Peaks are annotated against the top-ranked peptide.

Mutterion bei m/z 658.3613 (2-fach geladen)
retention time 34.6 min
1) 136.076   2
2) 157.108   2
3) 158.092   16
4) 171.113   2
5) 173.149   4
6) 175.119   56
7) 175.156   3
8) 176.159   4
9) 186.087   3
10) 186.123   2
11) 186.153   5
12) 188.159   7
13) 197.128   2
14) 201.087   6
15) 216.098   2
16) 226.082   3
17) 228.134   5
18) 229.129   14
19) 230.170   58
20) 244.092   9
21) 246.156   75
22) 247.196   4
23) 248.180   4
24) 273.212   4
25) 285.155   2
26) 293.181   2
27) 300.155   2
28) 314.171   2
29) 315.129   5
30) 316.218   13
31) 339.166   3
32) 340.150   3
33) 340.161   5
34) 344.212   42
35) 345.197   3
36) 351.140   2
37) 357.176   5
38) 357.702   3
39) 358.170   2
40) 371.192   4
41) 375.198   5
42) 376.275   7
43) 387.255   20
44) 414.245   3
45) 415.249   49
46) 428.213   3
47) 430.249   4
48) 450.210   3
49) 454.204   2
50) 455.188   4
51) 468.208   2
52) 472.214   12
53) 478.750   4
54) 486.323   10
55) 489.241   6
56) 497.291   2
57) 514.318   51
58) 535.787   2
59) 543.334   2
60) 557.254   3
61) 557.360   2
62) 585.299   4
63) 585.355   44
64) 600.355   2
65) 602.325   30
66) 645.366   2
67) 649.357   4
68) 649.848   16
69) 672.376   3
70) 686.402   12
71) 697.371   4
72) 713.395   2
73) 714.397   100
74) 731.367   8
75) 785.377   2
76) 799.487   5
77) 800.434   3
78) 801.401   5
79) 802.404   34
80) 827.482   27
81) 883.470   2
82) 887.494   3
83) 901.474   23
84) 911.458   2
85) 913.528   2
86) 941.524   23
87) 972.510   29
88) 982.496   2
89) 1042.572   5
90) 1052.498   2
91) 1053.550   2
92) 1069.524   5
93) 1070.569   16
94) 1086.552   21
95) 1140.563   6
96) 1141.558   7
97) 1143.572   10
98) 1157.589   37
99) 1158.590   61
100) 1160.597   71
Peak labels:
m/z 175.119: y1 +R
m/z 246.156: y2 +A
m/z 375.198: y3 +E
m/z 489.241: y4 +N
m/z 602.325: y5 +I
m/z 731.367: y6 +E
m/z 802.404: y7 +A
m/z 901.474: y8 +V
m/z 972.510: y9 +A
m/z 344.212: b1 +[+229.1629]-N
m/z 415.249: b2 +A
m/z 514.318: b3 +V
m/z 585.355: b4 +A
m/z 714.397: b5 +E
m/z 827.482: b6 +I
m/z 941.524: b7 +N
m/z 1070.569: b8 +E
m/z 157.108: y1-H2O
m/z 158.092: y1-NH3
m/z 229.129: y2-NH3
m/z 358.170: y3-NH3
m/z 472.214: y4-NH3
m/z 585.299: y5-NH3
m/z 785.377: y7-NH3
m/z 883.470: y8-H2O
m/z 497.291: b3-NH3
m/z 697.371: b5-NH3
m/z 1053.550: b8-NH3
m/z 316.218: a1
m/z 387.255: a2
m/z 486.323: a3
m/z 557.360: a4
m/z 686.402: a5
m/z 799.487: a6
m/z 913.528: a7
m/z 1042.572: a8
m/z 649.357: p-H2O^2
m/z 649.848: p-NH3^2
m/z 171.113: int(AV)
m/z 201.087: int(AE)
m/z 216.098: int(NE-CO)
m/z 226.082: int(NE-H2O)
m/z 228.134: int(IN)
m/z 244.092: int(NE)
m/z 300.155: int(VAE)
m/z 314.171: int(AEI)
m/z 315.129: int(NEA)
m/z 339.166: int(EIN-H2O)
m/z 357.176: int(EIN)
m/z 371.192: int(AVAE)
m/z 428.213: int(AEIN)
m/z 230.170: tag ion
Assignment: [+229.1629]-NAVAEINEAR [0.99]
Modified residues: a TMT 6/10/11-plex tag on the N-terminus | Elemental formula: C52[13C]4H95N16[15N]O19 | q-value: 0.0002 | Protein match: RH42690p (Dmel\CG3198, Q9W3X8) | Residues: 314-323 | Observed mass: 1314.708 Da | Residues the ladder does not order: none

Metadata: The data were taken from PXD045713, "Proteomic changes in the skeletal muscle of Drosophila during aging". Sample species: Drosophila melanogaster. Experimental condition: run type: fraction series; strain: w1118; material: thorax (skeletal muscle), male; mixed conditions: age 1 week and 8 weeks; fraction: 2. Proteolysis: trypsin. These are HCD spectra acquired on Orbitrap Fusion.